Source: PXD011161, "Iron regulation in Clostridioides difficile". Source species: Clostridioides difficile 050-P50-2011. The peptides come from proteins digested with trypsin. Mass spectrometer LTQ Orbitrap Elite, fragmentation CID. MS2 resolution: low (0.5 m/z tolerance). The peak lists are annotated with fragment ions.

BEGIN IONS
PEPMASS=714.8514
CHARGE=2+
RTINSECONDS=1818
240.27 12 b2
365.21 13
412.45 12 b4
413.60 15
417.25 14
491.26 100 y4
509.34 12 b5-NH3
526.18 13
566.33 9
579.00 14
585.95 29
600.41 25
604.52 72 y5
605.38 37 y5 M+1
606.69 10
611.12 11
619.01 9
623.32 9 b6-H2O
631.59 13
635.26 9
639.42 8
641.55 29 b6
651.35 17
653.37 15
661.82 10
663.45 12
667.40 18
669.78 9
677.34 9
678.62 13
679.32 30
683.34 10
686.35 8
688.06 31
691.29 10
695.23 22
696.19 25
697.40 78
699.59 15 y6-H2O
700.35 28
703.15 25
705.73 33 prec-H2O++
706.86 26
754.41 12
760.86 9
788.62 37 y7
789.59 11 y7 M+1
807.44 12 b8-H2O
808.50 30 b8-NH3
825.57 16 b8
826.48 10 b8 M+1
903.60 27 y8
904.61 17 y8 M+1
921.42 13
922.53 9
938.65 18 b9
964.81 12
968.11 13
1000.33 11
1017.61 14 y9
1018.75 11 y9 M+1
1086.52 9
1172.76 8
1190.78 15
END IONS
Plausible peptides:
- [-17.0265]-QKGDNDAIISQEK	0.99
Precursor error: -0.7 ppm; Matched intensity: 43%; Bond coverage: 6 of 12; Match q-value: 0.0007; Neutral mass: 1427.688 Da; Order taken from the database: Q1-K2, G3-D4, A7-I8, S10-K13